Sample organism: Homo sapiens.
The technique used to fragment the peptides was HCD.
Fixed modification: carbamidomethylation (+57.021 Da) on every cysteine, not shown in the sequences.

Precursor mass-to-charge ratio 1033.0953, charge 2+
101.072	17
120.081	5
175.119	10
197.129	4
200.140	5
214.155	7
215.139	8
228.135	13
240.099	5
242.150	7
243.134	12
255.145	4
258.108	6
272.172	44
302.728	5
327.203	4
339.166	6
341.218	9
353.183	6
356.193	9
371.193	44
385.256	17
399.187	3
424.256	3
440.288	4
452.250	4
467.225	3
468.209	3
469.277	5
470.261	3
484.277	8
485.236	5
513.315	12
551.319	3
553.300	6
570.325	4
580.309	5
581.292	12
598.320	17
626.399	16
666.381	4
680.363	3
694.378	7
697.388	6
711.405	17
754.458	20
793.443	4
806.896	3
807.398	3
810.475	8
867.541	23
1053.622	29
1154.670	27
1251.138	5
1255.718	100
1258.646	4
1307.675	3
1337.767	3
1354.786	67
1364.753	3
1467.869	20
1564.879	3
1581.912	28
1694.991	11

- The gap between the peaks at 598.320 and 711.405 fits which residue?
  A residue mass of 113.084, that of leucine or isoleucine (L/I), matches the observed gap of 113.085.

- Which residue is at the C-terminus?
  R, that is, arginine.

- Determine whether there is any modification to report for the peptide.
  No modification to report.

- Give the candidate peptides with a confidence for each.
  IEQLNLVTTWLQLQIPR
Probability correct: 99%

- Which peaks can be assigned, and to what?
  101.072 = immonium Q | 175.119 = y1 | 200.140 = internal LN-28 | 214.155 = internal QL-28 | 215.139 = a2 | 228.135 = internal LN | 240.099 = internal EQ-18 | 242.150 = internal QL | 243.134 = b2 | 255.145 = y2-17 | 258.108 = internal EQ | 272.172 = y2 | 327.203 = internal NLV | 341.218 = internal LNL | 353.183 = b3-18 | 356.193 = internal QLN | 371.193 = b3 | 385.256 = y3 | 440.288 = internal LNLV | 469.277 = internal QLNL | 484.277 = b4 | 485.236 = internal EQLN | 513.315 = y4 | 570.325 = a5 | 580.309 = b5-18 | 581.292 = b5-17 | 598.320 = b5 | 626.399 = y5 | 694.378 = b6-17 | 711.405 = b6 | 754.458 = y6 | 793.443 = b7-17 | 810.475 = b7 | 867.541 = y7 | 1053.622 = y8 | 1154.670 = y9 | 1255.718 = y10 | 1337.767 = y11-17 | 1354.786 = y11 | 1467.869 = y12 | 1564.879 = y13-17 | 1581.912 = y13 | 1694.991 = y14